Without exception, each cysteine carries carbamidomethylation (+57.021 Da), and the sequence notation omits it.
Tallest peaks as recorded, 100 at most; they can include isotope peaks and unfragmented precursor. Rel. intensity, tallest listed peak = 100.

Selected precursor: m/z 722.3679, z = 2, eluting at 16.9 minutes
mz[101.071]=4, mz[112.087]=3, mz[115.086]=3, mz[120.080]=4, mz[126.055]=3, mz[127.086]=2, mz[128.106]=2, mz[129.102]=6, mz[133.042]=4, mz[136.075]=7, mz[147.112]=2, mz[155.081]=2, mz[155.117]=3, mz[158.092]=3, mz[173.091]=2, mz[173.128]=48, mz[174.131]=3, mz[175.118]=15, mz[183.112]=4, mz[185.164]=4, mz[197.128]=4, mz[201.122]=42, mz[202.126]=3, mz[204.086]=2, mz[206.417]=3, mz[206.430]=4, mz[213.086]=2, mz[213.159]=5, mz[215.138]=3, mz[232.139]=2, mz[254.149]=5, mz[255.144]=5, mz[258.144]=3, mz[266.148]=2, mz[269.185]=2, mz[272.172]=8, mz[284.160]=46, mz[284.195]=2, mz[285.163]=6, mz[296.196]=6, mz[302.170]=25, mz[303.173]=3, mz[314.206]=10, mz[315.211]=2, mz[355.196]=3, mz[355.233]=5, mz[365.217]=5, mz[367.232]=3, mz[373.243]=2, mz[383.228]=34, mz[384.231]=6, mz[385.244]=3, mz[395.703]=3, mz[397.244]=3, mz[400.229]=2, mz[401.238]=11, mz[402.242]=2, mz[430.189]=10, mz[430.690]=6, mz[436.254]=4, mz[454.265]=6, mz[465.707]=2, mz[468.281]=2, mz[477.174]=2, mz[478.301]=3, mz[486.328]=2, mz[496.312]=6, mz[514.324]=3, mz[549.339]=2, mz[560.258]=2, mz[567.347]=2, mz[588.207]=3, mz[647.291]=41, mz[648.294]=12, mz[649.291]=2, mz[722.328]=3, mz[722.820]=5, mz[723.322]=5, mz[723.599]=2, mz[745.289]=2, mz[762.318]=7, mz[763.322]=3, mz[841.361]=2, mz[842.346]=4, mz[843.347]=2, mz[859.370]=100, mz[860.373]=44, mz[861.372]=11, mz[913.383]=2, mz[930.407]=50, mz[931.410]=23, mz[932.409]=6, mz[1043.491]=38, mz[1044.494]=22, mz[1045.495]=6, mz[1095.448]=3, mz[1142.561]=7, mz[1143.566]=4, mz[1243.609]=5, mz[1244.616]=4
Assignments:
mz,ion
101.071,Q immonium
112.087,R-17 immonium
133.042,C(cam) immonium
158.092,y1-17
173.128,a2
174.131,a2 M+1
175.118,y1
183.112,b2-18
185.164,internal VL-28
197.128,internal IT-18
201.122,b2
202.126,b2 M+1
213.086,internal PD
213.159,internal VL
215.138,internal IT
255.144,y2-17
272.172,y2
284.160,b3-18
284.195,internal VLA
285.163,b3-18 M+1
296.196,internal ITV-18
302.170,b3
303.173,b3 M+1
314.206,internal ITV
315.211,internal ITV M+1
373.243,a4
383.228,b4-18
384.231,b4-18 M+1
385.244,internal TVLA
400.229,y3
401.238,b4
402.242,b4 M+1
430.189,y7^2
430.690,y7^2 M+1
465.707,y8^2
486.328,a5
496.312,b5-18
514.324,b5
560.258,y4
567.347,b6-18
588.207,internal PDSCQ
647.291,y5
648.294,y5 M+1
745.289,y6-17
762.318,y6
763.322,y6 M+1
841.361,y7-18
842.346,y7-17
843.347,y7-17 M+1
859.370,y7
860.373,y7 M+1
861.372,y7 M+2
913.383,y8-17
930.407,y8
931.410,y8 M+1
932.409,y8 M+2
1043.491,y9
1044.494,y9 M+1
1045.495,y9 M+2
1142.561,y10
1143.566,y10 M+1
1243.609,y11
1244.616,y11 M+1
Likeliest peptide: SITVLAPDSCQPR
Conf.: confident
PTMs: only the fixed ones | Elemental formula: C60H102N18O21S | Precursor mass error: +1.7 ppm | Cleavages seen: 11 of 12 | Observed mass: 1442.721 Da | Specificity: one end was not made by the enzyme | Stretches of unproven order: S1-I2

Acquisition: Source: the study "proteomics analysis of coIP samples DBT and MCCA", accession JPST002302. Species of origin: Mus musculus. Recorded for this sample: genotype: wild type; treatment: anti-MCCA antibody pull-down. The proteins underwent trypsin digestion. Fragmentation by HCD; spectra measured on Q Exactive.